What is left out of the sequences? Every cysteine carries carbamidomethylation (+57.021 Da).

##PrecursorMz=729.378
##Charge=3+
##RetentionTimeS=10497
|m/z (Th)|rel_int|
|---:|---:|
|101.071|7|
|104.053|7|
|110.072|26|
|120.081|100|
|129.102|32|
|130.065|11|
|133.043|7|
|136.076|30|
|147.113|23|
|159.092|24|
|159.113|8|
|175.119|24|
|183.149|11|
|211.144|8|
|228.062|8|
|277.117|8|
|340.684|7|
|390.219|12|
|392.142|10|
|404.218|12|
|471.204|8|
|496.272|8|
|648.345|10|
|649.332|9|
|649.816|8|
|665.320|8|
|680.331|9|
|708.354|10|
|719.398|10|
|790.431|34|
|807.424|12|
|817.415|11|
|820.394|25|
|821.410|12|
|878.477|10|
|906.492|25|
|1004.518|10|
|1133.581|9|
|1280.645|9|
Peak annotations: 147.11 is y1 | 719.40 is y7 | 790.43 is y8 | 1004.52 is y10 | 1133.58 is y11 | 1280.65 is y12 | 708.35 is b6 | 807.42 is b7 | 404.22 is b7 2+ | 906.49 is b8 | 649.33 is b11 2+ | 129.10 is y1-H2O | 277.12 is int FE | 101.07 is Q immonium | 110.07 is H immonium | 120.08 is F immonium | 159.09 is W immonium
Peptide: HKGQAWVVFEDVASATEALK
Match confidence: strong, 90%
Modified residues: none | Chemical formula: C99H152N26O30 | Monoisotopic mass: 2185.1168 Da | Intensity explained: 59% | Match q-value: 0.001 | Neutral mass: 2185.112 Da | Stretches of unproven order: H1-W6, S14-L19

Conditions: Proteins were subjected to digestion with trypsin. The instrument in this experiment was Q Exactive.